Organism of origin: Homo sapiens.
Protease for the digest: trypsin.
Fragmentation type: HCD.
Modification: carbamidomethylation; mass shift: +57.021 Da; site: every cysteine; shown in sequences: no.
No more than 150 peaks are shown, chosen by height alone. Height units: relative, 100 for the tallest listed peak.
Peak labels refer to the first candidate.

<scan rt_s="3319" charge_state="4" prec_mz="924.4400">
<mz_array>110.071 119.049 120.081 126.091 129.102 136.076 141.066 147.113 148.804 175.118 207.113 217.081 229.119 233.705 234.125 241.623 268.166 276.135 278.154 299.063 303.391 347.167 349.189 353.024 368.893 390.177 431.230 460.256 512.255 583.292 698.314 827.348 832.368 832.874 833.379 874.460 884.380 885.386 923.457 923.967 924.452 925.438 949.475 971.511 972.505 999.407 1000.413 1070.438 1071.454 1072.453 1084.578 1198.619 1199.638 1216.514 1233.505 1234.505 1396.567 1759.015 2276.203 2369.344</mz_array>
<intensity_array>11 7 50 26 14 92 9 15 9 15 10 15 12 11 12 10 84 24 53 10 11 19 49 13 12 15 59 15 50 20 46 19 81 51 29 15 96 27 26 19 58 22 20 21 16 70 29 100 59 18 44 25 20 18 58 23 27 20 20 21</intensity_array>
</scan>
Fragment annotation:
147.113: y1 +K
278.154: y2 +M
349.189: y3 +A
512.255: y4 +Y
583.292: y5 +A
698.314: y6 +D
827.348: y7 +E
884.380: y8 +G
999.407: y9 +D
1070.438: y10 +A
1233.505: y11 +Y
1396.567: y12 +Y
1084.578: b10
1198.619: b11 +N
129.102: y1-H2O
217.081: SE internal
229.119: EV internal
276.135: FQ internal
390.177: NFQ internal
110.071: Imm-H
120.081: Imm-F
136.076: Imm-Y
885.386: y8 iso1
1000.413: y9 iso1
1234.505: y11 iso1
ID: AALHLYSNTLNFQISEVEPK[+43.0058]YYADGEDAYAMK
How sure: favoured
Lower-ranked matches: [+43.0058]-AALHLYSNTLNFQISEVEPKYYADGEDAYAMK - outside chance
Protein's organism: Homo sapiens
Measured neutral mass: 3693.731 Da